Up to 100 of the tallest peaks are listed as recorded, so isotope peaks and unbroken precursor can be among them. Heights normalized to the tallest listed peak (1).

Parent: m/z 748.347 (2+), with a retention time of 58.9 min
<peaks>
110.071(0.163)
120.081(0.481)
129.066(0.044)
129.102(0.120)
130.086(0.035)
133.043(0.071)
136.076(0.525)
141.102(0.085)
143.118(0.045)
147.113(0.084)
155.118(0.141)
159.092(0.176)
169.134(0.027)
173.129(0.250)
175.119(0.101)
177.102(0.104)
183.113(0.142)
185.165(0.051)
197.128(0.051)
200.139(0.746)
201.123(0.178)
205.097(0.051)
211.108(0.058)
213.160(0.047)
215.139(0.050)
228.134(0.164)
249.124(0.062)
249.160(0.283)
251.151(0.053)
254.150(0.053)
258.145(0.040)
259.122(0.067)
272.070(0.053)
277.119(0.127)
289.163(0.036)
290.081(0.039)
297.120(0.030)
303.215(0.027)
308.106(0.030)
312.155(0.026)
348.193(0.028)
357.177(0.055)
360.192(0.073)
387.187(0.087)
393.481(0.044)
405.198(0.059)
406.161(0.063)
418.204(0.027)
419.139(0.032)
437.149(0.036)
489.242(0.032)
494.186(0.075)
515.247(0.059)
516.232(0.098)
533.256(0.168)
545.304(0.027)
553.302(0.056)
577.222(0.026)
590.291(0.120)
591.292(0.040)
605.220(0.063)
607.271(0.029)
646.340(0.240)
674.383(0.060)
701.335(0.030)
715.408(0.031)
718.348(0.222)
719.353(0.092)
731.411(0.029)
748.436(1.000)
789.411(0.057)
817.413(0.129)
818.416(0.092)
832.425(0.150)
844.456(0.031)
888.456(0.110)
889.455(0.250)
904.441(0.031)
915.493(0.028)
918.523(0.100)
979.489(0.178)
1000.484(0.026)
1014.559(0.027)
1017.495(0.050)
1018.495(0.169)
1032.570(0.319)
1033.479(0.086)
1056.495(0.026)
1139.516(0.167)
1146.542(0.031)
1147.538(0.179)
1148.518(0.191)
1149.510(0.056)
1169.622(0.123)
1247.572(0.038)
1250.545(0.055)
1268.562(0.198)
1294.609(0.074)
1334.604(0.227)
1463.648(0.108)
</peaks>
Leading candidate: NIEC(cam)FWLQEEK
Est. probability: 0.99
Formula: C67H98N16O21S
Monoisotopic mass: 1494.6813 Da
Intensity explained: 33%
Bonds covered: 8 of 10
Protein's organism: Schistosoma mansoni
Neutral mass: 1494.679 Da
Assignments: F immonium at 120.081, y1-H2O at 129.102, y1-NH3 at 130.086, C(cam) immonium at 133.043, y1 at 147.113, W immonium at 159.092, a2 at 200.139, b2-NH3 at 211.108, b2 at 228.134, y2-H2O at 258.145, b3 at 357.177, y3-H2O at 387.187, y3 at 405.198, internal EC(cam)F-H2O at 419.139, internal EC(cam)F at 437.149, internal C(cam)FW at 494.186, y4-H2O at 515.247, y4-NH3 at 516.232, y4 at 533.256, internal C(cam)FWL at 607.271, y5 at 646.340, y6 at 832.425, y7 at 979.489, y8 at 1139.516, y9-H2O at 1250.545, y9 at 1268.562

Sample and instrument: The sample material stems from Schistosoma mansoni. The study maps the proteins of the esophagus and gut of adult Schistosoma mansoni to find vaccine candidates targeted by protective immunity. Dissected esophageal fragments and male heads were compared by shotgun proteomics with the posterior third of the male body, used as a reference proteome for relative quantification. Recorded for this sample: material: esophageal fragment; time: adult, 45 days after mouse infection. Digested with trypsin.